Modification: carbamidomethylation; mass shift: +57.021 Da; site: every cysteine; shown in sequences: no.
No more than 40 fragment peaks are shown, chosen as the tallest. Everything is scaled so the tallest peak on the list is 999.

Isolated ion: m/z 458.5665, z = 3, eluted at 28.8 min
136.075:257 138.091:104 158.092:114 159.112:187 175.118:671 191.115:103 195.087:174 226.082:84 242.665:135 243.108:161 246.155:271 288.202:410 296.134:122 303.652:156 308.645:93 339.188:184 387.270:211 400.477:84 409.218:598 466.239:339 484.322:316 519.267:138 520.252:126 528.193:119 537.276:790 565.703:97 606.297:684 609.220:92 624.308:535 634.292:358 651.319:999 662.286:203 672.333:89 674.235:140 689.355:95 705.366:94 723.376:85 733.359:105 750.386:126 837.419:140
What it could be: {"HGTIGASVNQYAR": "confident"}
Chemical formula: C58H92N20O19
Calculated monoisotopic mass: 1372.6848 Da
Mass error: -5.2 ppm
Bonds covered: 10 of 12
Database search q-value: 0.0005
From protein: type I site-specific deoxyribonuclease (NVIE_022180, A0A060HLY9)
Organism: Nitrososphaera viennensis
Measured neutral mass: 1372.678 Da
Identified fragments:
* 136.075 = immonium Y
* 158.092 = y1-NH3
* 175.118 = y1
* 195.087 = b2
* 243.108 = internal NQ
* 246.155 = y2
* 296.134 = b3
* 303.652 = b7-H2O²⁺
* 409.218 = b4
* 466.239 = b5
* 519.267 = b6-H2O
* 520.252 = y4-NH3
* 537.276 = b6
* 606.297 = b7-H2O
* 624.308 = b7
* 634.292 = y5-NH3
* 651.319 = y5
* 705.366 = b8-H2O
* 723.376 = b8
* 733.359 = y6-NH3
* 750.386 = y6
* 837.419 = b9

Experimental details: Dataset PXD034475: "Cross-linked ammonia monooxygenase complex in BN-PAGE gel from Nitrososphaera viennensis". The biological material was derived from Nitrososphaera viennensis EN76. Sample conditions: strain: EN76; material: membrane protein complex (ammonia monooxygenase band); treatment: DSSO cross-linking; medium: freshwater medium with ammonium chloride and pyruvate, continuous culture; extract: DDM membrane extract, BN-PAGE band 7. The proteins underwent trypsin digestion. Instrument and fragmentation method: Q Exactive HF, HCD.